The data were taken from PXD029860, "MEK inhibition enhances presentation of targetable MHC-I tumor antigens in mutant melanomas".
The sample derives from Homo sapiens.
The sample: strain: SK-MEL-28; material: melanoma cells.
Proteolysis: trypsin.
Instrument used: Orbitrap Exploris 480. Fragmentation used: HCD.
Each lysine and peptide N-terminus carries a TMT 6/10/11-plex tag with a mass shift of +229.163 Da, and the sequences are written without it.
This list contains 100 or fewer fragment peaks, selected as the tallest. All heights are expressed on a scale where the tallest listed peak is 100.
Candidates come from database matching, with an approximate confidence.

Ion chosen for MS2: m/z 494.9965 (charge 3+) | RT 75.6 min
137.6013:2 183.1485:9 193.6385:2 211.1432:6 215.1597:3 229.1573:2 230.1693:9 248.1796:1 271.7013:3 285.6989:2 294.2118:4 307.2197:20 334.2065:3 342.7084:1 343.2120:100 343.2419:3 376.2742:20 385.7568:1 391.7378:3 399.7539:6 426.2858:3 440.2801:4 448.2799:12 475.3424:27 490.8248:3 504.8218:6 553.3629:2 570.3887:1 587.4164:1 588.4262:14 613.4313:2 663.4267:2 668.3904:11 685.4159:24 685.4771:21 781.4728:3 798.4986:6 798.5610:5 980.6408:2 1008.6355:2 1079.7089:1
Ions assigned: 183.1485 -> internal-IP-CO | 193.6385 -> b1²⁺ | 211.1432 -> internal-IP | 229.1573 -> b2²⁺ | 230.1693 -> cleaved tag | 285.6989 -> b3²⁺ | 334.2065 -> b4-H2O²⁺ | 343.2120 -> b4²⁺ | 343.2419 -> y4²⁺ | 376.2742 -> y1 | 399.7539 -> b5²⁺ | 440.2801 -> b2-NH3 | 448.2799 -> b6²⁺ | 475.3424 -> y2 | 504.8218 -> b7²⁺ | 553.3629 -> b3-NH3 | 570.3887 -> b3 | 588.4262 -> y3 | 668.3904 -> b4-NH3 | 685.4159 -> b4 | 685.4771 -> y4 | 781.4728 -> b5-NH3 | 798.4986 -> b5 | 798.5610 -> y5 | 980.6408 -> a7 | 1008.6355 -> b7
ID: RALDIPLVK (prob. 99%)
Chemical formula: C63[13C]8H125N15[15N]2O16; Calculated mass: 1481.9699 Da; Share of listed intensity explained: 86%; Cleavages seen: 8 of 8; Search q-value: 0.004; Measured neutral mass: 1481.968 Da